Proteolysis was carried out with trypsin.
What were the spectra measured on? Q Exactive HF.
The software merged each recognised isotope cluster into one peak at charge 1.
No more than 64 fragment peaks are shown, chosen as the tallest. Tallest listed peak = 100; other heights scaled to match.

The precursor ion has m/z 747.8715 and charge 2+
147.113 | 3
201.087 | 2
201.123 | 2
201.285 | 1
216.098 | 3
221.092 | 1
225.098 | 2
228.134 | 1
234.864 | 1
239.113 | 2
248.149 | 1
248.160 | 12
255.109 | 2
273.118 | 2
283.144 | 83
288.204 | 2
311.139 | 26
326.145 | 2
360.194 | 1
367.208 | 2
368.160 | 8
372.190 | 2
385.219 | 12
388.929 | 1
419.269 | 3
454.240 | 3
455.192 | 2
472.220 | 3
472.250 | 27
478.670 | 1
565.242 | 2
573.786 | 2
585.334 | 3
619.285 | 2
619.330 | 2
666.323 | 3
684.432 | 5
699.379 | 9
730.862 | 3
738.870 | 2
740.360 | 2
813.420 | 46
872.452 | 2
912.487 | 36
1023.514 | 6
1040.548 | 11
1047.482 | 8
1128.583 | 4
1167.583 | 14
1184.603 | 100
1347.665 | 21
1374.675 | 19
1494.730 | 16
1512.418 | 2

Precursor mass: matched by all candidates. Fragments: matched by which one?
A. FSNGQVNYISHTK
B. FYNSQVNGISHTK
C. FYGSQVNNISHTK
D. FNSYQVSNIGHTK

C, i.e. FYGSQVNNISHTK.

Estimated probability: 99%
Peaks accounted for:
- y1 +K, 147.113
- y2 +T, 248.160
- y3 +H, 385.219
- y4 +S, 472.250
- y5 +I, 585.334
- y6 +N, 699.379
- y7 +N, 813.420
- y8 +V, 912.487
- y9 +Q, 1040.548
- y11 +GS, 1184.603
- y12 +Y, 1347.665
- b2 +FY, 311.139
- b3 +G, 368.160
- b4 +S, 455.192
- y3-H2O, 367.208
- y4-H2O, 454.240
- y9-NH3, 1023.514
- y11-NH3, 1167.583
- b5-H2O, 565.242
- a2, 283.144
- precursor-H2O++, 738.870
- precursor, 1494.730
- IS internal, 201.123
- SQ internal, 216.098
- YG internal, 221.092
- SH internal, 225.098
- QV internal, 228.134
- HT internal, 239.113
- GSQ-H2O internal, 255.109
- GSQ internal, 273.118
- SHT internal, 326.145
- GSQV internal, 372.190